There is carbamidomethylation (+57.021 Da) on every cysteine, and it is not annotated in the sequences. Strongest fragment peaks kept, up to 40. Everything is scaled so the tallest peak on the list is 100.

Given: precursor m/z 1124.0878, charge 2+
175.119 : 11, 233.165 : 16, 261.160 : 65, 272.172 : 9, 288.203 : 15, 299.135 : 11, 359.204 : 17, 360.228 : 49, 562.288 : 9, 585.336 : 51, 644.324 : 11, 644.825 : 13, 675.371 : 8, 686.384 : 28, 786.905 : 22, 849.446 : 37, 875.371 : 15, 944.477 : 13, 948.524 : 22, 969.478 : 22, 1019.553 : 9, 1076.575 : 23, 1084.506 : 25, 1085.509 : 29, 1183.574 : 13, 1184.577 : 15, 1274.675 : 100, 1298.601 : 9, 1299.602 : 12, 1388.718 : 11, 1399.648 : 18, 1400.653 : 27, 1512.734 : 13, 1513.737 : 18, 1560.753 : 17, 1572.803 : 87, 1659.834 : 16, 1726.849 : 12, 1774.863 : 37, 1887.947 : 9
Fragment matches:
  175.119 y1 +R
  288.203 y2 +I
  585.336 y5 +PAE
  686.384 y6 +T
  849.446 y7 +Y
  948.524 y8 +V
  1019.553 y9 +A
  1076.575 y10 +G
  1274.675 y12 +PT
  1388.718 y13 +N
  1572.803 y15 +PS
  786.905 y15++
  1659.834 y16 +S
  1774.863 y17 +N[Deamidated]
  1887.947 y18 +L
  944.477 y18++
  261.160 b2 +LF
  360.228 b3 +V
  675.371 b6 +LN[Deamidated]S
  233.165 a2
  299.135 internal-PSN
Ranked matches:
1. LFVLN[Deamidated]SPSNPTGAVYTPAEIR | 99%
Molecular formula: C102H159N25O32
Calculated monoisotopic mass: 2246.1583 Da
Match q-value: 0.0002
Organism: Synechocystis sp.
Stretches of unproven order: L1-F2, P7-S8, P10-T11, P17-E19

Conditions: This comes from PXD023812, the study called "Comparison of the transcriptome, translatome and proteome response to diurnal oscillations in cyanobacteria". This sample is of Synechocystis sp. PCC 6803 substr. GT-I origin. Sample conditions: strain: PCC 6803 substrain GT-I; material: cells; medium: BG-11; setting: turbidostat photobioreactor, artificial day-night light regime, 7% CO2. Protein digestion was performed with trypsin. Tandem mass spectra were obtained on Q Exactive HF by means of HCD fragmentation.